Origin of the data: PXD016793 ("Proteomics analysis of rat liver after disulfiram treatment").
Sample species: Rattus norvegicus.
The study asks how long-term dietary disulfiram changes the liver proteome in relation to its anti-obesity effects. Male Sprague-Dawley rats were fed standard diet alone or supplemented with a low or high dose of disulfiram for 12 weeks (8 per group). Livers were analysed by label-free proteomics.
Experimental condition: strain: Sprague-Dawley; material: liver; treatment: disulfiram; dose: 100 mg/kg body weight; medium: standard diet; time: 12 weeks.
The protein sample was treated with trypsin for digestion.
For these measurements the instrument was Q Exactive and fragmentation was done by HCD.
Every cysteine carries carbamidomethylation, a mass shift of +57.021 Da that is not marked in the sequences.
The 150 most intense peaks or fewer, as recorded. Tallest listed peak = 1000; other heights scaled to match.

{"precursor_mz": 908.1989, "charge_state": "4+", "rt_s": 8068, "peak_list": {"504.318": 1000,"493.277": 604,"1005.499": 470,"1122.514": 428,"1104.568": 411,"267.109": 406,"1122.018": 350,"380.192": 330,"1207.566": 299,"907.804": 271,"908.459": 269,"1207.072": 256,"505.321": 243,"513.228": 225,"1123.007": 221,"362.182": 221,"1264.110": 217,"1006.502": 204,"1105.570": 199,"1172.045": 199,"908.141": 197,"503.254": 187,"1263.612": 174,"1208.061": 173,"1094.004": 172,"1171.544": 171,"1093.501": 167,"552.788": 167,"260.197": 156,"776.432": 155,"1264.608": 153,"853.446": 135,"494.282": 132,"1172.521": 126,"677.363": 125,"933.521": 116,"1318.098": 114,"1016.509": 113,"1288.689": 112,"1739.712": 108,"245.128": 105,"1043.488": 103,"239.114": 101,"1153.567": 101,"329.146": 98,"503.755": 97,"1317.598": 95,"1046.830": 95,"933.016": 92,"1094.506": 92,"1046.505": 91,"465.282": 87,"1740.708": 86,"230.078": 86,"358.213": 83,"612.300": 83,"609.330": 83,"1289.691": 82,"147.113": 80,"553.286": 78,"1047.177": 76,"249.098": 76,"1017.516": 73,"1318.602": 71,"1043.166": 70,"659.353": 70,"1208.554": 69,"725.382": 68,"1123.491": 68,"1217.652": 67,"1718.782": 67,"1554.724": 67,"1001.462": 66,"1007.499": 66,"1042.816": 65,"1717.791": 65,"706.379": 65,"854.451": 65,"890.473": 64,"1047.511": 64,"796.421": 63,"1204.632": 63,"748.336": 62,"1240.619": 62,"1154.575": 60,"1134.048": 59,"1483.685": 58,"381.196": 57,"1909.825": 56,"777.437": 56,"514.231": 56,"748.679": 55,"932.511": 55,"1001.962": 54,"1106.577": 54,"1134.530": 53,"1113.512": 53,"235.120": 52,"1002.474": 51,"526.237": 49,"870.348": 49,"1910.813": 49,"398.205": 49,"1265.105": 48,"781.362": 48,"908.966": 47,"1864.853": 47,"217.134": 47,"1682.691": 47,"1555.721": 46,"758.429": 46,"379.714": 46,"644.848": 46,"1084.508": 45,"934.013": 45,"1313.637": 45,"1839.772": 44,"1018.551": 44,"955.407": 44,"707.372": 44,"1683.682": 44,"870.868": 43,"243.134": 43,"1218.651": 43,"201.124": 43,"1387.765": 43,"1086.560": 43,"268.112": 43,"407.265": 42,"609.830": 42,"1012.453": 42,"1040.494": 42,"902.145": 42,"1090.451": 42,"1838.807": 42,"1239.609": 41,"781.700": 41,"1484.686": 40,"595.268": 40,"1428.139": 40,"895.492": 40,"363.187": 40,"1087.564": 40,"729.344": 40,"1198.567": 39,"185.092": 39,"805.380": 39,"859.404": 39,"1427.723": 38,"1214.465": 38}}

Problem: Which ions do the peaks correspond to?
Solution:
* 147.113 = y1
* 260.197 = y2
* 407.265 = y3
* 504.318 = y4
* 706.379 = y6
* 853.446 = y7
* 1016.509 = y8
* 1153.567 = y9
* 1483.685 = y12
* 1554.724 = y13
* 1717.791 = y14
* 859.404 = y14++
* 1864.853 = y15
* 1001.462 = y16++
* 1093.501 = y18++
* 729.344 = y18+++
* 1122.018 = y19++
* 1171.544 = y20++
* 781.362 = y20+++
* 1207.072 = y21++
* 1263.612 = y22++
* 1046.505 = y28+++
* 267.109 = b2
* 380.192 = b3
* 493.277 = b4
* 677.363 = b6
* 776.432 = b7
* 890.473 = b8
* 1005.499 = b9
* 503.254 = b9++
* 1104.568 = b10
* 552.788 = b10++
* 1217.652 = b11
* 609.330 = b11++
* 1288.689 = b12
* 644.848 = b12++
* 1387.765 = b13
* 1042.816 = b28+++
* 249.098 = b2-H2O
* 362.182 = b3-H2O
* 659.353 = b6-H2O
* 379.714 = b7-H2O++
* 1086.560 = b10-H2O
* 239.114 = a2
* 465.282 = a4
* 185.092 = int PS
* 217.134 = int PF-CO
* 230.078 = int ND
* 243.134 = int EL
* 245.128 = int PF
* 329.146 = int VND
* 358.213 = int PFL
* 398.205 = int PSVN
* 513.228 = int PSVND
* 612.300 = int PSVNDV
* 268.112 = b2 isotope
* 363.187 = b3-H2O isotope
* 381.196 = b3 isotope
* 494.282 = b4 isotope
* 503.755 = b9++ isotope
* 505.321 = y4 isotope
* 514.231 = int PSVND isotope
* 553.286 = b10++ isotope
* 609.830 = b11++ isotope
* 777.437 = b7 isotope
* 781.700 = y20+++ isotope
* 854.451 = y7 isotope
* 1001.962 = y16++ isotope
* 1006.502 = b9 isotope
* 1007.499 = b9 2nd isotope
* 1017.516 = y8 isotope
* 1087.564 = b10-H2O isotope
* 1094.004 = y18++ isotope
* 1094.506 = y18++ 2nd isotope
* 1105.570 = b10 isotope
* 1106.577 = b10 2nd isotope
* 1122.514 = y19++ isotope
* 1123.007 = y19++ 2nd isotope
* 1154.575 = y9 isotope
* 1172.045 = y20++ isotope
* 1207.566 = y21++ isotope
* 1208.061 = y21++ 2nd isotope
* 1208.554 = y21++ 3rd isotope
* 1218.651 = b11 isotope
* 1264.110 = y22++ isotope
* 1264.608 = y22++ 2nd isotope
* 1265.105 = y22++ 3rd isotope
* 1289.691 = b12 isotope
* 1484.686 = y12 isotope
* 1555.721 = y13 isotope
* 1718.782 = y14 isotope

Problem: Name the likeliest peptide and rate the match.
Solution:
* HELLPSVNDVIAVGPSHFYATNDHYFSDPFLK [99%]

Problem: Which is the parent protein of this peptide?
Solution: Serum paraoxonase/arylesterase 2 (Pon2, Q6AXM8), residues 160 to 191.